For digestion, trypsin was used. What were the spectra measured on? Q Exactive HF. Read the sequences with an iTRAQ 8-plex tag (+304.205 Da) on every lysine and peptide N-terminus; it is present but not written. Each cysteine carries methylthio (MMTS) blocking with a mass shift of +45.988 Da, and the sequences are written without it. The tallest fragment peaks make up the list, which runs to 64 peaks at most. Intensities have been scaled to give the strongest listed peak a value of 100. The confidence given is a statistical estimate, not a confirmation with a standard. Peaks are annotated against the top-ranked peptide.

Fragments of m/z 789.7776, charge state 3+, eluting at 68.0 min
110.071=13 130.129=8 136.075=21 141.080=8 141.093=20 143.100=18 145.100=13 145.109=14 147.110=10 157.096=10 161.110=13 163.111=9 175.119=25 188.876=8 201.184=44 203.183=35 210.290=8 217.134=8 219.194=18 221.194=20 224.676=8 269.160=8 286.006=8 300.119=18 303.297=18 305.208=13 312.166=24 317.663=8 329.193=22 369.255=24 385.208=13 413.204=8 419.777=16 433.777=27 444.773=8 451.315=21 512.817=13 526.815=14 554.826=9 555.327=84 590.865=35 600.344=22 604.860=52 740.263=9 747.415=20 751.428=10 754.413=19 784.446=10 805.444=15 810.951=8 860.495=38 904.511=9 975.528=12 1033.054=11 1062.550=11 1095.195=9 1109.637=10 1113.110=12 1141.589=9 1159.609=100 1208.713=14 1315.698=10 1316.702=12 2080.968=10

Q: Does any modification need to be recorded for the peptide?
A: No.

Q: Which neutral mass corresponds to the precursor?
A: Take the m/z, subtract 1.00728, multiply what remains by 3, and you get 2366.311 Da.

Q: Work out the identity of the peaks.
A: y11 (1159.609), b4^2 (555.327), b5^2 (604.860), y8 (860.495), b2^2 (433.777), y1 (175.119), y3-17 (312.166), b1^2 (369.255), y6 (600.344), y3 (329.193), y7 (747.415), b8^2 (754.413), int PSD (300.119), b5 (1208.713), b3^2 (526.815), whole tag (305.208), y9 (975.528), y13 isotope (1316.702), y10 (1062.550), b4 (1109.637), int GV (157.096), y13 (1315.698), b11-17^2 (904.511), y11-18 (1141.589), b9^2 (810.951)

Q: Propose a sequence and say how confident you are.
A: {"KEWGVPSDLFGTLPGR": "99%"}

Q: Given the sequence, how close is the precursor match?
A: By calculation the m/z is 789.7809, which means an error of -4.1 ppm.

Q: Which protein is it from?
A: Peroxiredoxin Q, chloroplastic (PRX1, Q5S1S6), residues 167 to 182.